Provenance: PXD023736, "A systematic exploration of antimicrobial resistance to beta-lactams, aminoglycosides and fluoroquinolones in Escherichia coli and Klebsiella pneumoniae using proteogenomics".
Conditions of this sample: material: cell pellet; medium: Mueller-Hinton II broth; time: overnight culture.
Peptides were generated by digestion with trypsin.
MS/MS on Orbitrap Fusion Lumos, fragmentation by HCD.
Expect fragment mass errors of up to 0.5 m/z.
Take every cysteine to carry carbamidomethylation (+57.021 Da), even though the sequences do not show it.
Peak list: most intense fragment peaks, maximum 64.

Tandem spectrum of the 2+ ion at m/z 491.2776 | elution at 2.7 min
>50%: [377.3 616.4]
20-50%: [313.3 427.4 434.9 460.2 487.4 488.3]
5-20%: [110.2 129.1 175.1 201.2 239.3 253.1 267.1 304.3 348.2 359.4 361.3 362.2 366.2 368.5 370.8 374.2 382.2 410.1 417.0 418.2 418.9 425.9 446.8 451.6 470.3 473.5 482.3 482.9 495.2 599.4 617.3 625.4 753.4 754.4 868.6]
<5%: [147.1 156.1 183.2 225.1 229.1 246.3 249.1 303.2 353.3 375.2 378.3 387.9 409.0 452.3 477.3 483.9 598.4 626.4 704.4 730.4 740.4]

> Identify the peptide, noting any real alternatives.
LDHEIARK
Estimated confidence: almost certain, 99%

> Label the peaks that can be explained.
377.3 -> y6^2; 616.4 -> y5; 434.9 -> y7^2; 487.4 -> y4; 425.9 -> y7-H2O^2; 366.2 -> b3; 617.3 -> y5 iso1; 753.4 -> y6; 110.2 -> imm H; 482.3 -> precursor-H2O^2; 374.2 -> y3; 129.1 -> y1-H2O; 348.2 -> b3-H2O; 868.6 -> y7; 495.2 -> b4; 470.3 -> y4-NH3; 201.2 -> a2; 754.4 -> y6 iso1; 599.4 -> y5-NH3; 598.4 -> y5-H2O; 477.3 -> b4-H2O; 303.2 -> y2; 229.1 -> b2; 375.2 -> y3 iso1; 147.1 -> y1

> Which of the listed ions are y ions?
y1, y2, y3, y4, y5, y6 and y7.

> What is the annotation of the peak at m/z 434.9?
Assignment for m/z 434.9: y7^2, i.e. the last 7 residues (DHEIARK), charge 2+.

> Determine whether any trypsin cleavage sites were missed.
1 missed: after R7.

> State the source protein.
Uncharacterized protein YdcH (ydcH, P0ACW6), residues 29 to 36.